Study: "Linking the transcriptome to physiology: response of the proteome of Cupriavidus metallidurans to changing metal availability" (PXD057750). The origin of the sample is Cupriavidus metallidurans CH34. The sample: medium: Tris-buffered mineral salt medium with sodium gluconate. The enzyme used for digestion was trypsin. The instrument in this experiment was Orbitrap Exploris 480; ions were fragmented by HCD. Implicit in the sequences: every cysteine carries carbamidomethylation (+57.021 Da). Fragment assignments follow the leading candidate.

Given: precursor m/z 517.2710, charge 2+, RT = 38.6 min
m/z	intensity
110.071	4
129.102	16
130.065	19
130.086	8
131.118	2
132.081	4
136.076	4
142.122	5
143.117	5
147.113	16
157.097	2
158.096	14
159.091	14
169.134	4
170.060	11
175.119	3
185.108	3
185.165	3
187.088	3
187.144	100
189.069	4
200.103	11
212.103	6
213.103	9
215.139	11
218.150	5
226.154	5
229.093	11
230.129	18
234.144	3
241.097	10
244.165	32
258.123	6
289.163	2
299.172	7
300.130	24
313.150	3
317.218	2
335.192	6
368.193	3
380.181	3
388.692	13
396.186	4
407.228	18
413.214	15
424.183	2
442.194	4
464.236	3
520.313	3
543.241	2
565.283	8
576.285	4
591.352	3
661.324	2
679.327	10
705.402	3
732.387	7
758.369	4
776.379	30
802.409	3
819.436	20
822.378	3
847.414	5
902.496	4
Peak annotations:
* 147.11 = y1
* 218.15 = y2
* 317.22 = y3
* 732.39 = y7
* 902.50 = y9
* 189.07 = b2
* 129.10 = y1-H2O
* 130.09 = y1-NH3
Proposed sequence: MGITAENVAK
Match confidence: 0.90
Elemental formula: C43H76N12O15S | Precursor error: +0.1 ppm | Protein: Acetyl-CoA acetyltransferase (Acetoacetyl-CoA thiolase) (phaA, Q1LNN6) | Precursor neutral mass: 1032.527 Da | Cleavage: one end was not made by the enzyme | Stretches of unproven order: T4-N7